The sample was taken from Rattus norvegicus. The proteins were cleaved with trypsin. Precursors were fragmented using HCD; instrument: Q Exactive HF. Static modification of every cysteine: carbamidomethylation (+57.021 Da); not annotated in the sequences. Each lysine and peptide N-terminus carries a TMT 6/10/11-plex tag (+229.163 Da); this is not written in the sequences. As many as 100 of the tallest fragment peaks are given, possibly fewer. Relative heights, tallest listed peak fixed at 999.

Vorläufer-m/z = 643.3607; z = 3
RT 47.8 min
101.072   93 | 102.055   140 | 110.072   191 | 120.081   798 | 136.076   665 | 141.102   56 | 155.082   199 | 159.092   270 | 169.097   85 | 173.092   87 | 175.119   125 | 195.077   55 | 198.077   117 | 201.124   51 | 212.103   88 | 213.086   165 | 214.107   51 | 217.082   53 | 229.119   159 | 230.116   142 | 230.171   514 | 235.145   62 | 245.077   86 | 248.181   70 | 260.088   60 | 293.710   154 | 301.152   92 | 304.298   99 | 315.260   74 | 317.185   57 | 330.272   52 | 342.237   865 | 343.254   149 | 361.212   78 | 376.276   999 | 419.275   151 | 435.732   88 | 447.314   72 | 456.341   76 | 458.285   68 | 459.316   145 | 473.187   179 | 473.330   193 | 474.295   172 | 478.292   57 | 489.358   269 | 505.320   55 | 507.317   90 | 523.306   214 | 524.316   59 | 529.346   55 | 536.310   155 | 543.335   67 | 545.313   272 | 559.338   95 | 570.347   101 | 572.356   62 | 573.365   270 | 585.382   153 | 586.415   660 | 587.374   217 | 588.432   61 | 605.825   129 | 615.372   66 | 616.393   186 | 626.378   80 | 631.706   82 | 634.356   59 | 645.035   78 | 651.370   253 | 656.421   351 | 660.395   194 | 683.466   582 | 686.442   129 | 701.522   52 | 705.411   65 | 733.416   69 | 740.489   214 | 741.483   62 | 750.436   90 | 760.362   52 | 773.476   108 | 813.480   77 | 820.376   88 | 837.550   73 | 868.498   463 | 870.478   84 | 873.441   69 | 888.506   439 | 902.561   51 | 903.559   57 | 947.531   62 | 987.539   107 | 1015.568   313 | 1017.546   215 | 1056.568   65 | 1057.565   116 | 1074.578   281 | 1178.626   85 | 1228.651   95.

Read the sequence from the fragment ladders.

The precursor has m/z 643.3607 and charge 3+, which gives a neutral mass of 1927.060 Da.

y series | from C-terminus | start H2O + H+ (19.018):
y1 376.276: +357.258 = K(+229.16)
y3 651.370: +275.094 = a gap, perhaps M(+15.99) + Q
y4 750.436: +99.066 = V
The gap from the last y ion to the whole peptide (MH+) is 1177.63, which corresponds to unidentified residues

The b series is read from the N-terminus and starts from a proton (1.007):
b1 343.254: +342.247 = L/I with the terminal +229.16
b2 456.341: +113.087 = L/I
b3 585.382: +129.041 = E
b4 656.421: +71.039 = A
b6 868.498: +212.077 = a gap, perhaps D + P
b7 1015.568: +147.070 = F
b8 1178.626: +163.058 = Y

Sequence with mass gaps: LLEA{212.077}FYV{275.094}K. Read L as L or I.

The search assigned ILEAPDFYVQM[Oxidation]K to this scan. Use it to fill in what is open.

PD weighs 212.080, for the gap of 212.077.
QM[Oxidation] weighs 275.094, for the gap of 275.094.
Whole peptide: calculated 1927.053 Da, measured 1927.060.

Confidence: 0.99
Fragment ions:
101.07 → immonium Q
102.06 → immonium E
120.08 → immonium F
136.08 → immonium Y
230.17 → intact tag
315.26 → a1
343.25 → b1
376.28 → y1
456.34 → b2
459.32 → y2-CH4SO
585.38 → b3
587.37 → y3-CH4SO
651.37 → y3
656.42 → b4
686.44 → y4-CH4SO
733.42 → y4-NH3
750.44 → y4
868.50 → b6
1015.57 → b7
1178.63 → b8